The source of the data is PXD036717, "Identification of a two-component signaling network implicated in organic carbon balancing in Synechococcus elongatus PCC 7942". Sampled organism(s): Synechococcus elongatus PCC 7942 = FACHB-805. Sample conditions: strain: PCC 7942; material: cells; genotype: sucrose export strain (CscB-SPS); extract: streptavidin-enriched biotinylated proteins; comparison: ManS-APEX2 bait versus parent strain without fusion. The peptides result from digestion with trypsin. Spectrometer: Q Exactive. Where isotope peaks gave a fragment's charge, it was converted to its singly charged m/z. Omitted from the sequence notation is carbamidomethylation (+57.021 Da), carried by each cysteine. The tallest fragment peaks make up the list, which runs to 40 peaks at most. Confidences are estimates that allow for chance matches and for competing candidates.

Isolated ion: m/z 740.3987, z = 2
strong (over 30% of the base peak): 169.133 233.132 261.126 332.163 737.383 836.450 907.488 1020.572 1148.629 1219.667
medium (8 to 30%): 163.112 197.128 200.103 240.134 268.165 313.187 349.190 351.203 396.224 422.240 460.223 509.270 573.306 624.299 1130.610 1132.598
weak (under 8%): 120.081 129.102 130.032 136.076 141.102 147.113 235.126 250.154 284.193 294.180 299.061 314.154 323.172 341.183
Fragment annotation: {"147.11": "y1", "294.18": "y2", "351.20": "y3", "422.24": "y4", "509.27": "y5", "624.30": "y6", "737.38": "y7", "836.45": "y8", "907.49": "y9", "1020.57": "y10", "1148.63": "y11", "1219.67": "y12", "261.13": "b2", "332.16": "b3", "460.22": "b4", "573.31": "b5", "129.10": "y1-H2O", "1130.61": "y11-H2O", "197.13": "b2-CH4SO", "268.17": "b3-CH4SO", "314.15": "b3-H2O", "396.22": "b4-CH4SO", "233.13": "a2", "200.10": "internal AQ", "313.19": "internal LAQ", "120.08": "F immonium"}
What it could be:
1. M(ox)LAQLAVLDSAGFK [99%]
Modified residues: oxidation on M1
Elemental formula: C66H110N16O20S
Precursor error: +1.7 ppm
Explained intensity: 87%
Backbone bonds with an ion: 12 of 13
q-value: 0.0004
Source protein: Large ribosomal subunit protein bL20 (rplT, Q31NR2)
Taxon: Synechococcus elongatus
Neutral mass: 1478.783 Da